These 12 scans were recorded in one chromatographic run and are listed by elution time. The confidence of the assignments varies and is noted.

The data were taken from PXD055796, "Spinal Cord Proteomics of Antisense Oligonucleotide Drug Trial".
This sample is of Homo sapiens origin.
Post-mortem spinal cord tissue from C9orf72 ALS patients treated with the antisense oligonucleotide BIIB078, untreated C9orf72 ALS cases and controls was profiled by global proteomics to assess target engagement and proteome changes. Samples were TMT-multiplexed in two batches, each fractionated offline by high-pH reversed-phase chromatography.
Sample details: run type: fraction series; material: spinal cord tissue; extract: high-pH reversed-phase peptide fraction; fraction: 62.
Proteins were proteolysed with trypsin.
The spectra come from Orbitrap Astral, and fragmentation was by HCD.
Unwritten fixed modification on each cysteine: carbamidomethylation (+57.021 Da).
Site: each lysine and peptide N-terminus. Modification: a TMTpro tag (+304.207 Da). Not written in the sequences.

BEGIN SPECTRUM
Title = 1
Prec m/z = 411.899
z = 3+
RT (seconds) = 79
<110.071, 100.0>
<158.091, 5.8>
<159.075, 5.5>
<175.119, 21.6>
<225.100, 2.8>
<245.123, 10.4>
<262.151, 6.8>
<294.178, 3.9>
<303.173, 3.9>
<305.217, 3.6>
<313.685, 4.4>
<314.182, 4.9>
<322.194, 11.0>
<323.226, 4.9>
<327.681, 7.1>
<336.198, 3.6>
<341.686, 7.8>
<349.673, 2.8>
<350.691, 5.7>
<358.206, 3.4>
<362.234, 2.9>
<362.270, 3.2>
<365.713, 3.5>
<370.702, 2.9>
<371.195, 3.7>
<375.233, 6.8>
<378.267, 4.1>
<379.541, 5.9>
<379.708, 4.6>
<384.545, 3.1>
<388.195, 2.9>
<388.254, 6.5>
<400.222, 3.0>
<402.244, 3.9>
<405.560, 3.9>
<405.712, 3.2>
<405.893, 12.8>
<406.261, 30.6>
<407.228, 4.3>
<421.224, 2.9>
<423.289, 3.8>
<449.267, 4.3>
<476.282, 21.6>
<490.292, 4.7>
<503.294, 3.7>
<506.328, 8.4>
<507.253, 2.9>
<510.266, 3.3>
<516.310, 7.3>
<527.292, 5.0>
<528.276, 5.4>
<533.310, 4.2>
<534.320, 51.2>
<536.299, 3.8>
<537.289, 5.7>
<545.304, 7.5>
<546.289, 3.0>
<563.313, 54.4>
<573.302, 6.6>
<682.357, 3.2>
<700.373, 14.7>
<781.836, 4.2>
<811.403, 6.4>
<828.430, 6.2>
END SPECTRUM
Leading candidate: TQHSTLSR, 0.99
Modifications: only the fixed ones; Chemical formula: C45[13C]7H89N15[15N]2O17; Calculated monoisotopic mass: 1232.6798 Da; Order not fixed by the main ion series: none
Peaks accounted for:
ion	m/z
y1+	175.119
y2+	262.151
y3+	375.233
y4+	476.282
y5+	563.313
y6+	700.373
y6++	350.691
y7+	828.430
b1+	406.261
b2+	534.320
b4++	379.708
y1-NH3+	158.091
y2-NH3+	245.123
y3-NH3+	358.206
y5-H2O+	545.304
y5-NH3+	546.289
y6-H2O+	682.357
y6-H2O++	341.686
y7-NH3+	811.403
y7-H2O++	405.712
b2-H2O+	516.310
b3-NH3++	327.681
b4-H2O++	370.702
b4-NH3++	371.195
b5-H2O++	421.224
a1+	378.267
a2+	506.328
prec-H2O+++	405.893
internal HS	225.100
imm. H	110.071

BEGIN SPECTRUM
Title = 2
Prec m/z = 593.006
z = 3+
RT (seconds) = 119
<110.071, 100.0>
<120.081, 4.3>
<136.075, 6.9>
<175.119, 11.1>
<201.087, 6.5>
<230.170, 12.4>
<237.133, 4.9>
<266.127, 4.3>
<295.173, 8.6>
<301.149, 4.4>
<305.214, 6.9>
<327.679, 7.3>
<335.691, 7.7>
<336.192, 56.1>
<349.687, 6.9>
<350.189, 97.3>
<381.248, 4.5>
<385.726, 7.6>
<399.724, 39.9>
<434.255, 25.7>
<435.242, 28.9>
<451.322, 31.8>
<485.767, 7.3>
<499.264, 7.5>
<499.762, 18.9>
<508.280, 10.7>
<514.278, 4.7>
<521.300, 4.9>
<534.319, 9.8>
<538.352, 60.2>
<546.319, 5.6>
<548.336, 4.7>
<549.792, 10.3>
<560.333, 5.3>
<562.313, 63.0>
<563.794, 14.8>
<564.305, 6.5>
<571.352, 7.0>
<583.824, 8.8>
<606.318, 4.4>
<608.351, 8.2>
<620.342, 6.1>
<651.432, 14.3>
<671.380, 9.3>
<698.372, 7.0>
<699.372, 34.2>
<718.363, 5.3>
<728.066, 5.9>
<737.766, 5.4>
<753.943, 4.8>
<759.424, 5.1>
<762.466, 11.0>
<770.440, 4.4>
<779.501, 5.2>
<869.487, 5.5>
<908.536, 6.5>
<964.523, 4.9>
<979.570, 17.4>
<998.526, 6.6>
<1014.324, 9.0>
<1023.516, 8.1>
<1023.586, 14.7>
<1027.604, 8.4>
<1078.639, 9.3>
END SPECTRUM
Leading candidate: EQHVAEQISK, 0.99
Modifications: only the fixed ones; Chemical formula: C65[13C]14H131N17[15N]4O24; Calculated monoisotopic mass: 1776.0027 Da; Order not fixed by the main ion series: none
Peaks accounted for:
ion	m/z
y1+	451.322
y2+	538.352
y3+	651.432
y4+	779.501
y5+	908.536
y6+	979.570
y7+	1078.639
y8++	608.351
b1+	434.255
b2+	562.313
b3+	699.372
b3++	350.189
b4++	399.724
b5+	869.487
b5++	435.242
b6+	998.526
b6++	499.762
b7++	563.794
b8++	620.342
y4-NH3+	762.466
y4-H2O++	381.248
a2+	534.319
a3+	671.380
internal AE	201.087
internal HV	237.133
imm. H	110.071
intact tag	305.214

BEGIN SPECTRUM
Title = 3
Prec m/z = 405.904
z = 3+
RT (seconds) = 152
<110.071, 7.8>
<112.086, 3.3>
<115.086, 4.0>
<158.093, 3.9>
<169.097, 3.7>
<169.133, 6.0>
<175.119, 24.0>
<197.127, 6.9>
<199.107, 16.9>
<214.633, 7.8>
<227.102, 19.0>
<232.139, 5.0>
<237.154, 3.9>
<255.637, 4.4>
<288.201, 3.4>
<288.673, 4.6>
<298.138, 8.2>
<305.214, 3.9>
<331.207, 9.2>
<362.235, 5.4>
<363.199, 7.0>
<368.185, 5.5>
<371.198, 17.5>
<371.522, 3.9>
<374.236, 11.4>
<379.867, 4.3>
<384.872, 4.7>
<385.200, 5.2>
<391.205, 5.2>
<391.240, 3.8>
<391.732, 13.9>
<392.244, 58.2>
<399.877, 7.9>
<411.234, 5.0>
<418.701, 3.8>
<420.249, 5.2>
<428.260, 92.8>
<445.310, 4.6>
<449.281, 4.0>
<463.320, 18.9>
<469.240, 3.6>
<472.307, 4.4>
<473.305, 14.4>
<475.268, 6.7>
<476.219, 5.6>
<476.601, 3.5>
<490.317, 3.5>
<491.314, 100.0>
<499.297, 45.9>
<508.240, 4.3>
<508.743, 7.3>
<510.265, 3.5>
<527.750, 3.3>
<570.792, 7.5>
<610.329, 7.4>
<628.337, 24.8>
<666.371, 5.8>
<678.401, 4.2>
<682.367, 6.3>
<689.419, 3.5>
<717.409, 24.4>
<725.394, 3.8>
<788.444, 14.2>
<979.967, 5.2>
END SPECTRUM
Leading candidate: SVPEAPVGR, 0.99
Modifications: only the fixed ones; Chemical formula: C47[13C]7H91N13[15N]2O16; Calculated monoisotopic mass: 1214.6944 Da; Order not fixed by the main ion series: none
Peaks accounted for:
ion	m/z
y1+	175.119
y2+	232.139
y3+	331.207
y4+	428.260
y4++	214.633
y5+	499.297
y6+	628.337
y7+	725.394
y7++	363.199
b1+	392.244
b2+	491.314
b4+	717.409
b5+	788.444
y1-NH3+	158.093
y4-NH3+	411.234
y6-H2O+	610.329
b2-H2O+	473.305
a2+	463.320
internal AP	169.097
internal VP-CO	169.133
internal VP	197.127
internal PE-CO	199.107
internal PE	227.102
internal PEA	298.138
imm. R-NH3	112.086
intact tag	305.214

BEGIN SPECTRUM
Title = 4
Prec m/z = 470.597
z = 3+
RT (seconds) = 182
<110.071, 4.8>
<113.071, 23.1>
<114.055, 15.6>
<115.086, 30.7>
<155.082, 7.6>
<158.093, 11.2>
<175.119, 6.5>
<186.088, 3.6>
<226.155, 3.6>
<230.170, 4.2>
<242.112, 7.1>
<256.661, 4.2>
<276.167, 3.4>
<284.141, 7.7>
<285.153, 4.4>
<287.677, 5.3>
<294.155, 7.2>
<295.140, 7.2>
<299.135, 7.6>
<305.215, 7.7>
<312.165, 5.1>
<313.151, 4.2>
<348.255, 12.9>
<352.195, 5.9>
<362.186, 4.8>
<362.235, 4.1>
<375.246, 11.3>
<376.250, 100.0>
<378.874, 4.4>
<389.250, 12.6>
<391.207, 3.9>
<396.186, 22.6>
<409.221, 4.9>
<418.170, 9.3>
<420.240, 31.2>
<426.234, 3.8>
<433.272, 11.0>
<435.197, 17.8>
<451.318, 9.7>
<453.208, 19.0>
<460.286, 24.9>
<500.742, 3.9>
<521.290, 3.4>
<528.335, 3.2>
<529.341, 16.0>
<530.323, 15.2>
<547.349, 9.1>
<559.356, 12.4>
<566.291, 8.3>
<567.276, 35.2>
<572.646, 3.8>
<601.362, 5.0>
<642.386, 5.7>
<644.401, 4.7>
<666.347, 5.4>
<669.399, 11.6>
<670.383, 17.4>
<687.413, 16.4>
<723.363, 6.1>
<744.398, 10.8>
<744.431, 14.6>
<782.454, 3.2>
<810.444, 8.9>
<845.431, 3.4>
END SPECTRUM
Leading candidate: DM[Oxidation]VGQVAITR, 0.99
Modifications: oxidation on M2; Chemical formula: C53[13C]7H105N15[15N]2O19S; Calculated monoisotopic mass: 1408.7669 Da; Order not fixed by the main ion series: none
Peaks accounted for:
ion	m/z
y1+	175.119
y2+	276.167
y3+	389.250
y4+	460.286
y5+	559.356
y6+	687.413
y7+	744.431
b1+	420.240
b2+	567.276
b3+	666.347
b4+	723.363
y1-NH3+	158.093
y6-H2O+	669.399
y6-NH3+	670.383
internal VGQ	285.153
intact tag	305.215

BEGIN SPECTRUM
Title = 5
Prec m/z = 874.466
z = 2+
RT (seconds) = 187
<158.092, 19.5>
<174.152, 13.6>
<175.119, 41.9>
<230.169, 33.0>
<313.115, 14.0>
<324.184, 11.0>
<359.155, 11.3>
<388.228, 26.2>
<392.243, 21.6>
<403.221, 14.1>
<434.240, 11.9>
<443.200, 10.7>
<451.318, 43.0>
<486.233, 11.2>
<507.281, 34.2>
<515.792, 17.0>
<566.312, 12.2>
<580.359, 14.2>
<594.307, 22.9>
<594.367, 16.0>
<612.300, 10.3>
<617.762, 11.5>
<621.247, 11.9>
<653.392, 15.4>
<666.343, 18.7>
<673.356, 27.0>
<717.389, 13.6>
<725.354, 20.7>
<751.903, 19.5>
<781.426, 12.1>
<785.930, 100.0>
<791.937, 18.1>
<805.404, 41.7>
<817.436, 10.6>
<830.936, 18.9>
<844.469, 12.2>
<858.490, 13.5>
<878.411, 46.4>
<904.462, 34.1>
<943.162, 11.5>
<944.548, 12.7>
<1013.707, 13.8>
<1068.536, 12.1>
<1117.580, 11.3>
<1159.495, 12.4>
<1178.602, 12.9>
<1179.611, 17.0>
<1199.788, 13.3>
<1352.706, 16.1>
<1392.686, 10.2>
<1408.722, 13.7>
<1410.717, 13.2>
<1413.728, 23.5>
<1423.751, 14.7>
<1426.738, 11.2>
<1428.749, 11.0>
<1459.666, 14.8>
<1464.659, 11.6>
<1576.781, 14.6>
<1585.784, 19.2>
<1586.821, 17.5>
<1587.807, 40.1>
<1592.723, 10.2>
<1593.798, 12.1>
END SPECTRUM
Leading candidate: SDSPNVYTEK, 0.99
Modifications: only the fixed ones; Chemical formula: C64[13C]14H124N14[15N]4O26; Calculated monoisotopic mass: 1746.9285 Da; Order not fixed by the main ion series: P4-N5, Y7-T8
Peaks accounted for:
ion	m/z
y1+	451.318
y2+	580.359
y4+	844.469
b1+	392.243
b2+	507.281
b3+	594.307
b5+	805.404
b6+	904.462
b4-H2O+	673.356
a3+	566.312

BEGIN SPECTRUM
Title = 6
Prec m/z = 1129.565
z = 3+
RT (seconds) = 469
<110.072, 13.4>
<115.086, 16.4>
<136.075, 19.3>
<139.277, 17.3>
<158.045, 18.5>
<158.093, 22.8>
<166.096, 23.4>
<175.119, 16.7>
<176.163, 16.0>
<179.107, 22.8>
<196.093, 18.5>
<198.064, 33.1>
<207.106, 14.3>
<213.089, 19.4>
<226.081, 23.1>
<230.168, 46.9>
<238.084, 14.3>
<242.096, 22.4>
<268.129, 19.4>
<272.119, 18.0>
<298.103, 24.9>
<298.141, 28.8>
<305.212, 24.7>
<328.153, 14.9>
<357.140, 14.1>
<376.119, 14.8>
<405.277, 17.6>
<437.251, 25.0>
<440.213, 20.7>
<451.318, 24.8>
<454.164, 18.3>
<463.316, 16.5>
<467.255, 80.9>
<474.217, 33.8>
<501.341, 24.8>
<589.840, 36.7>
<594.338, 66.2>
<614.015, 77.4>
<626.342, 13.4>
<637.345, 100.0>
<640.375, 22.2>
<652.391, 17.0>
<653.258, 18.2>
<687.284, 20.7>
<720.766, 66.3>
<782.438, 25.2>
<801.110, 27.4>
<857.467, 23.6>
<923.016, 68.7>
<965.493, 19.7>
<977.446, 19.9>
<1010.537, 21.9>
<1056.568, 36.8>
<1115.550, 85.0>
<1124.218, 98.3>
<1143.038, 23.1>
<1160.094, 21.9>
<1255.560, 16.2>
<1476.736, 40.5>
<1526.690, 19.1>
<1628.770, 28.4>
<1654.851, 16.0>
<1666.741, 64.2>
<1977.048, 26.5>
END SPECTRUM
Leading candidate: MFTTAPDQVDKEDEDFQESNK, 0.60
Peaks accounted for:
ion	m/z
y1+	451.318
y3+	652.391
y6+	1056.568
y14++	1160.094
y10-H2O+	1526.690

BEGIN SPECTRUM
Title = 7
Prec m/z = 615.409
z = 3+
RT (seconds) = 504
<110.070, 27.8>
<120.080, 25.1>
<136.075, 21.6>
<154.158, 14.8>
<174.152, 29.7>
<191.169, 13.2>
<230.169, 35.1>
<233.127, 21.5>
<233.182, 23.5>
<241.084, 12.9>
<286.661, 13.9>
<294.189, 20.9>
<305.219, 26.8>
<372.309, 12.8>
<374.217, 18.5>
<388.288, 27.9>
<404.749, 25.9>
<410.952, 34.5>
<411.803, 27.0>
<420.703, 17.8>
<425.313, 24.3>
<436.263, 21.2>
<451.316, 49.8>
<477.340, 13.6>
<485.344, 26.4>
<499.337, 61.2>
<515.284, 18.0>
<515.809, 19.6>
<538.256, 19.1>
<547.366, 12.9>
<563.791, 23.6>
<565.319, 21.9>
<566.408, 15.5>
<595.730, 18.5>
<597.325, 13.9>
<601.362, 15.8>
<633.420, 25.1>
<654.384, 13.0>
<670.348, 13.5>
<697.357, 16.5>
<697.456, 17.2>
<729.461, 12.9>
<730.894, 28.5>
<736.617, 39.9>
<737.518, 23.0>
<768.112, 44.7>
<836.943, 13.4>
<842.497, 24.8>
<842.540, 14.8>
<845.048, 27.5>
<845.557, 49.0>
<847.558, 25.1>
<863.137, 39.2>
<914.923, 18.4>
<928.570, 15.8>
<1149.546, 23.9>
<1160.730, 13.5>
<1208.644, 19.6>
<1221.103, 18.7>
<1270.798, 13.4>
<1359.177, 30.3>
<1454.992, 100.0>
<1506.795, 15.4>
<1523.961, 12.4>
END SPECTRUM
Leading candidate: KIFPSVIK, 0.80
Peaks accounted for:
ion	m/z
y1+	451.316
y5+	847.558
b1+	737.518
b3++	499.337
b7++	697.456
imm. F	120.080

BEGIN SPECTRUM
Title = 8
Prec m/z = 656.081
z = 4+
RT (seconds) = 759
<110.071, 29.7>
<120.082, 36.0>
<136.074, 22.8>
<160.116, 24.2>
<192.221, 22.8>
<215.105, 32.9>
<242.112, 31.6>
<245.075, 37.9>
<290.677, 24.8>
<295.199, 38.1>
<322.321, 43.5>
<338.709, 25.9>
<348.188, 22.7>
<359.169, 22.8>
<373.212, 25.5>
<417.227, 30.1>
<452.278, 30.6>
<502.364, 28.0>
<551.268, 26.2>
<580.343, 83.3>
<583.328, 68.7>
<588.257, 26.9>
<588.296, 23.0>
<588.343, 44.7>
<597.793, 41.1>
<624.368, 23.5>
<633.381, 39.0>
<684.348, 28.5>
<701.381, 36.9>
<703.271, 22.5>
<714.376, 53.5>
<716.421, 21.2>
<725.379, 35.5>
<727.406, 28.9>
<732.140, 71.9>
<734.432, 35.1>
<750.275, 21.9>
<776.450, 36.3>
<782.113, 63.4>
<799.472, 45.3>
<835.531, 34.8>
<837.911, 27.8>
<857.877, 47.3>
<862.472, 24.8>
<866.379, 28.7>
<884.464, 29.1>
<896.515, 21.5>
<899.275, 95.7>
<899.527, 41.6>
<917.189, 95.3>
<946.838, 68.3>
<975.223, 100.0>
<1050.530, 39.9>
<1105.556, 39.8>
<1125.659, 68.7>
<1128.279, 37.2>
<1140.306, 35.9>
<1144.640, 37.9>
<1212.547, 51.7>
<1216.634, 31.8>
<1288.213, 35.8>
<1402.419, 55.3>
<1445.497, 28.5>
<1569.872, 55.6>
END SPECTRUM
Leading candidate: FQFELTLDEEDSEGPEK, 0.90
Modifications: only the fixed ones; Chemical formula: C104[13C]14H179N21[15N]4O41; Calculated monoisotopic mass: 2620.3041 Da; Order not fixed by the main ion series: E4-E9, E10-E13, G14-K17
Peaks accounted for:
ion	m/z
y4+	734.432
y8++	597.793
b1+	452.278
b2+	580.343
b3+	727.406
y4-H2O+	716.421
imm. F	120.082

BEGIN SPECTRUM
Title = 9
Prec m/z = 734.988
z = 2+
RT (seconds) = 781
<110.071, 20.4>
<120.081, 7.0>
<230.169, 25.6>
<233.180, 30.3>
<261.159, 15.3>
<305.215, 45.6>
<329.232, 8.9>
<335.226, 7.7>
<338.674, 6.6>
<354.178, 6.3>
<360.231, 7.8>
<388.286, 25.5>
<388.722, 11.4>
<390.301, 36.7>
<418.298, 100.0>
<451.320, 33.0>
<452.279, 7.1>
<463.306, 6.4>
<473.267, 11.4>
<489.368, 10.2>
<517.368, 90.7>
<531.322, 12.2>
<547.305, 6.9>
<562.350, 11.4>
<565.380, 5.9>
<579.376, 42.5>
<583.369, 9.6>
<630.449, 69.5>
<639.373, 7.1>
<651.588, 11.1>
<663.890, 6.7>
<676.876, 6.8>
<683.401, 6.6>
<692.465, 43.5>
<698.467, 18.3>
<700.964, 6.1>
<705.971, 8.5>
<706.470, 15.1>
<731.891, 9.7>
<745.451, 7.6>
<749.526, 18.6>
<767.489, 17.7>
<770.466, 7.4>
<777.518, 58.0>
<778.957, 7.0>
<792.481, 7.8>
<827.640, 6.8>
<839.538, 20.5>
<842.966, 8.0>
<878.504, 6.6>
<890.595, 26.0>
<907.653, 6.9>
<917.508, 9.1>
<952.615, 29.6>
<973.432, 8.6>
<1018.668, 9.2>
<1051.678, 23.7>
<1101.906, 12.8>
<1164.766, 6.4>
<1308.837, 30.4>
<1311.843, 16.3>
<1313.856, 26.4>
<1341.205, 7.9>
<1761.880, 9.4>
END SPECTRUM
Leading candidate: IVLFLQK, 0.99
Modifications: only the fixed ones; Chemical formula: C59[13C]14H123N11[15N]4O15; Calculated monoisotopic mass: 1467.9674 Da; Order not fixed by the main ion series: none
Peaks accounted for:
ion	m/z
y1+	451.320
y2+	579.376
y3+	692.465
y4+	839.538
y5+	952.615
y6+	1051.678
b1+	418.298
b2+	517.368
b3+	630.449
b4+	777.518
b5+	890.595
b6+	1018.668
y2-NH3+	562.350
a1+	390.301
a2+	489.368
a4+	749.526
internal LF	261.159
imm. F	120.081
intact tag	305.215

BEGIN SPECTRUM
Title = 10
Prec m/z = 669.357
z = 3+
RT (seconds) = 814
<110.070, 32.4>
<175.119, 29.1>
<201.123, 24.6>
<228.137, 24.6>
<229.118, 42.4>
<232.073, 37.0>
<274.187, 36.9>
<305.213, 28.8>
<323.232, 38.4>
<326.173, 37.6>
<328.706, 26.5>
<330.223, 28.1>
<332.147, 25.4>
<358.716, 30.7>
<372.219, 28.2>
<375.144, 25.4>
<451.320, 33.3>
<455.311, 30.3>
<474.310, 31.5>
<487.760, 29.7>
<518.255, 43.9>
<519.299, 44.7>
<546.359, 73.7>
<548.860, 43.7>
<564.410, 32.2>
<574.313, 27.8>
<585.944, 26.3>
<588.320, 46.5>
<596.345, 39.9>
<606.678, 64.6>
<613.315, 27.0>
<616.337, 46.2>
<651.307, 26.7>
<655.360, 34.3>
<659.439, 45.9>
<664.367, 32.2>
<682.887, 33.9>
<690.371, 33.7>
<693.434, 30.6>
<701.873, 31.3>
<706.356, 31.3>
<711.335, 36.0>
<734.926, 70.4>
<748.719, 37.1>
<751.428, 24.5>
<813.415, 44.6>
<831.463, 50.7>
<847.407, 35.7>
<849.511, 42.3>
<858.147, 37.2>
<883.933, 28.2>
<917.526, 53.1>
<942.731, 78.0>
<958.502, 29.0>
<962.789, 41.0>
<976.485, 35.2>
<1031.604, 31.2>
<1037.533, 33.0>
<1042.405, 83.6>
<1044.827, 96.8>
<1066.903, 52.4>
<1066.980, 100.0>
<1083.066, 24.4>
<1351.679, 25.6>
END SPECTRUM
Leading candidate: IQLEEIECAVLNDR, 0.90
Modifications: only the fixed ones; Chemical formula: C79[13C]7H145N21[15N]2O29S; Calculated monoisotopic mass: 2005.0475 Da; Order not fixed by the main ion series: I1-Q2, I6-E7, C8-A9, V10-D13
Peaks accounted for:
ion	m/z
y1+	175.119
y5+	616.337
y7+	847.407
b2+	546.359
b3+	659.439
b5+	917.526
intact tag	305.213

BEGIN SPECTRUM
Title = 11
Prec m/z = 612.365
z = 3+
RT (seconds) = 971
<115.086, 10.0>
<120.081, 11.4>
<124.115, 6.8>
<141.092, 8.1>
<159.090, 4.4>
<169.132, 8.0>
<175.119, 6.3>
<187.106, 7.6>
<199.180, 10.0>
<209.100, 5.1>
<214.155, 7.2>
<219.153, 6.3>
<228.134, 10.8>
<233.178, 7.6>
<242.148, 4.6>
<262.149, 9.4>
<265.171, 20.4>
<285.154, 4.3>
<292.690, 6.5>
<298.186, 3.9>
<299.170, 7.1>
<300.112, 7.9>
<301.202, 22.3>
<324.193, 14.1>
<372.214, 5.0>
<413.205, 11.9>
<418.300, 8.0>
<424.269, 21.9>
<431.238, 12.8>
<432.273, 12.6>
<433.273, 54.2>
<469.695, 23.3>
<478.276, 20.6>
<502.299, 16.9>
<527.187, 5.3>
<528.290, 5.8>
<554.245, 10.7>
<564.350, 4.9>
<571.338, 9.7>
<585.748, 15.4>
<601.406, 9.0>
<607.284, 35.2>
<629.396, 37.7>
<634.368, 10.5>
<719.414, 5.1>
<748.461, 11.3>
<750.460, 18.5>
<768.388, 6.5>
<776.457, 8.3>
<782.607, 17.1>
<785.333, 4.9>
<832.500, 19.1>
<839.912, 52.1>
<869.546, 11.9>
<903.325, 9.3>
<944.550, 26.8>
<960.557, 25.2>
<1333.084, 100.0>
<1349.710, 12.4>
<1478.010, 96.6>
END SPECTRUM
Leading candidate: QPVFVQLLQGVFR, 0.99
Modifications: only the fixed ones; Chemical formula: C81[13C]7H140N20[15N]2O20; Calculated monoisotopic mass: 1834.0790 Da; Order not fixed by the main ion series: P2-V3, L8-Q9, G10-F12
Peaks accounted for:
ion	m/z
y1+	175.119
y4+	478.276
y6+	719.414
y7+	832.500
y8+	960.557
b1+	433.273
b3+	629.396
b4+	776.457
a3+	601.406
a4+	748.461
internal QGV	285.154
internal LQG	299.170
imm. F	120.081

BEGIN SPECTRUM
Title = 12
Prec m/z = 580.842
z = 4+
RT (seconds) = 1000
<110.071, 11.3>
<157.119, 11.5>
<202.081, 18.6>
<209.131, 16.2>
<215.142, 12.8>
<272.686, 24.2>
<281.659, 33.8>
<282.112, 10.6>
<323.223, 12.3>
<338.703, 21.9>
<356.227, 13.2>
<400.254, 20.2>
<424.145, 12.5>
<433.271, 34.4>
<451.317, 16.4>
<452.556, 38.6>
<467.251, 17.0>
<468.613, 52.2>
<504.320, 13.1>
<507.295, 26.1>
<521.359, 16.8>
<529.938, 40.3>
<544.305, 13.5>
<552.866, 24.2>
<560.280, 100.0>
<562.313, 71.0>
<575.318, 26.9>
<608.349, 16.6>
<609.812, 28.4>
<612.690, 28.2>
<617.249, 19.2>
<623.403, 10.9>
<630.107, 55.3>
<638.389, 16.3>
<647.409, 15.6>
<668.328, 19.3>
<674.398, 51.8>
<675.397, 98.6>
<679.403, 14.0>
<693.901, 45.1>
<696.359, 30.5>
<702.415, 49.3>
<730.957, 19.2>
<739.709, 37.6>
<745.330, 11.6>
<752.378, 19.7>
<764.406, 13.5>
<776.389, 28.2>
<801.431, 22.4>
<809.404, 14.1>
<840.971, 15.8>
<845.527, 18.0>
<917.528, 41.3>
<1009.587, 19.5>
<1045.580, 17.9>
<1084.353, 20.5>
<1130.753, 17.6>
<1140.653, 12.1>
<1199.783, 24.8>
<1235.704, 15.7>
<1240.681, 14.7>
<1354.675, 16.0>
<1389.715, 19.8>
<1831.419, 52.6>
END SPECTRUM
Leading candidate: QEIIEQLLSNIFHK, 0.90
Modifications: only the fixed ones; Chemical formula: C94[13C]14H176N22[15N]4O29; Calculated monoisotopic mass: 2319.3448 Da; Order not fixed by the main ion series: I4-E5, L7-H13
Peaks accounted for:
ion	m/z
y1+	451.317
y8++	638.389
y9++	702.415
y9+++	468.613
b1+	433.271
b2+	562.313
b3+	675.397
b5+	917.528
b6+	1045.580
y9-NH3++	693.901
b2-H2O+	544.305
b7-H2O+	1140.653
imm. H	110.071